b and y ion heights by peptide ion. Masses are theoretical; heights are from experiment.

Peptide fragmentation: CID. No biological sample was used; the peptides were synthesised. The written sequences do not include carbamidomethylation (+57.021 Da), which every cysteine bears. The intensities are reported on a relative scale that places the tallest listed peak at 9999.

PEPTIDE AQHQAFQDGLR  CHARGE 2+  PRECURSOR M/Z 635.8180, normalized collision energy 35
| 337.162 | 800 | = b3
| 345.224 | 1600 | = y3
| 460.251 | 400 | = y4
| 465.220 | 900 | = b4
| 467.741 | 200 | = y8²⁺
| 536.258 | 9999 | = b5
| 588.310 | 700 | = y5
| 600.299 | 300 | = y10²⁺
| 683.326 | 500 | = b6
| 735.378 | 1700 | = y6
| 806.416 | 3798 | = y7
| 811.385 | 300 | = b7
| 926.411 | 1200 | = b8
| 934.474 | 2700 | = y8
| 1071.533 | 1400 | = y9
| 1096.517 | 300 | = b10

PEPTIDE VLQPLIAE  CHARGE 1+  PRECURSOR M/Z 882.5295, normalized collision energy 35
| 341.218 | 100 | = b3
| 542.318 | 7797 | = y5
| 551.355 | 1000 | = b5
| 664.439 | 9999 | = b6
| 670.377 | 1000 | = y6
| 735.476 | 6298 | = b7
| 783.461 | 400 | = y7

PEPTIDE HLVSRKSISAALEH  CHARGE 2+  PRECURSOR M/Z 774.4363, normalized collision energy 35
| 251.150 | 400 | = b2
| 285.119 | 300 | = y2
| 350.219 | 9999 | = b3
| 398.203 | 300 | = y3
| 437.251 | 400 | = b4
| 469.241 | 400 | = y4
| 478.264 | 200 | = y9²⁺
| 504.801 | 200 | = b9²⁺
| 540.278 | 500 | = y5
| 556.315 | 200 | = y10²⁺
| 575.838 | 300 | = b11²⁺
| 593.352 | 200 | = b5
| 627.310 | 900 | = y6
| 632.380 | 1300 | = b12²⁺
| 649.365 | 400 | = y12²⁺
| 696.902 | 7797 | = b13²⁺
| 705.907 | 4599 | = y13²⁺
| 721.447 | 900 | = b6
| 740.394 | 400 | = y7
| 808.479 | 200 | = b7
| 827.426 | 300 | = y8
| 921.563 | 1000 | = b8
| 955.521 | 300 | = y9
| 1008.595 | 400 | = b9
| 1079.632 | 400 | = b10
| 1111.622 | 100 | = y10
| 1150.669 | 1000 | = b11
| 1198.654 | 400 | = y11
| 1263.753 | 1000 | = b12
| 1297.722 | 500 | = y12
| 1392.796 | 2400 | = b13

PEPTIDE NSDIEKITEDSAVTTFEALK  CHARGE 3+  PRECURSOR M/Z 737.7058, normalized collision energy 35
| 260.197 | 380 | = y2
| 317.109 | 253 | = b3
| 331.234 | 633 | = y3
| 344.169 | 253 | = b6²⁺
| 354.700 | 253 | = y6²⁺
| 405.224 | 253 | = y7²⁺
| 430.193 | 506 | = b4
| 451.235 | 253 | = b8²⁺
| 454.758 | 886 | = y8²⁺
| 460.277 | 1772 | = y4
| 490.277 | 253 | = y9²⁺
| 515.756 | 253 | = b9²⁺
| 533.793 | 253 | = y10²⁺
| 559.236 | 1393 | = b5
| 573.270 | 1898 | = b10²⁺
| 591.306 | 633 | = y11²⁺
| 607.345 | 6201 | = y5
| 616.786 | 3164 | = b11²⁺
| 652.304 | 5698 | = b12²⁺
| 655.827 | 1266 | = y12²⁺
| 687.331 | 1266 | = b6
| 701.838 | 4682 | = b13²⁺
| 706.351 | 1393 | = y13²⁺
| 708.393 | 4050 | = y6
| 752.362 | 2531 | = b14²⁺
| 762.893 | 380 | = y14²⁺
| 800.415 | 1139 | = b7
| 802.886 | 759 | = b15²⁺
| 809.440 | 9999 | = y7
| 826.941 | 759 | = y15²⁺
| 876.420 | 1266 | = b16²⁺
| 891.462 | 2912 | = y16²⁺
| 901.463 | 886 | = b8
| 908.509 | 6454 | = y8
| 940.942 | 1772 | = b17²⁺
| 948.004 | 506 | = y17²⁺
| 976.460 | 2152 | = b18²⁺
| 979.546 | 1518 | = y9
| 1005.518 | 1772 | = y18²⁺
| 1030.505 | 1012 | = b9
| 1033.002 | 4558 | = b19²⁺
| 1049.034 | 633 | = y19²⁺
| 1066.578 | 506 | = y10
| 1145.532 | 253 | = b10
| 1181.605 | 127 | = y11
| 1232.564 | 759 | = b11
| 1303.601 | 1139 | = b12
| 1310.647 | 253 | = y12
| 1402.670 | 253 | = b13

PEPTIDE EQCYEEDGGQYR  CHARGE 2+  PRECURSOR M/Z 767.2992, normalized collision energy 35
| 258.108 | 909 | = b2
| 338.182 | 2954 | = y2
| 348.159 | 454 | = y6²⁺
| 412.680 | 454 | = y7²⁺
| 418.139 | 454 | = b3
| 466.241 | 1590 | = y3
| 477.202 | 227 | = y8²⁺
| 523.262 | 2273 | = y4
| 558.733 | 909 | = y9²⁺
| 580.284 | 7045 | = y5
| 581.202 | 2500 | = b4
| 638.749 | 6591 | = y10²⁺
| 695.311 | 8183 | = y6
| 702.778 | 2727 | = y11²⁺
| 710.245 | 2500 | = b5
| 824.353 | 9999 | = y7
| 839.288 | 682 | = b6
| 953.396 | 7729 | = y8
| 954.315 | 5229 | = b7
| 1116.459 | 4545 | = y9
| 1196.416 | 682 | = b10
| 1276.490 | 2500 | = y10

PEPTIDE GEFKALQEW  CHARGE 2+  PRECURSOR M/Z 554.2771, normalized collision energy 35
| 187.071 | 800 | = b2
| 205.097 | 2900 | = y1
| 334.140 | 3300 | = y2
| 452.232 | 1400 | = b8²⁺
| 461.245 | 1999 | = y7²⁺
| 462.235 | 6098 | = b4
| 525.766 | 200 | = y8²⁺
| 533.272 | 1300 | = b5
| 575.282 | 800 | = y4
| 646.320 | 9198 | = y5
| 774.414 | 9999 | = y6
| 903.457 | 8100 | = b8
| 921.483 | 2900 | = y7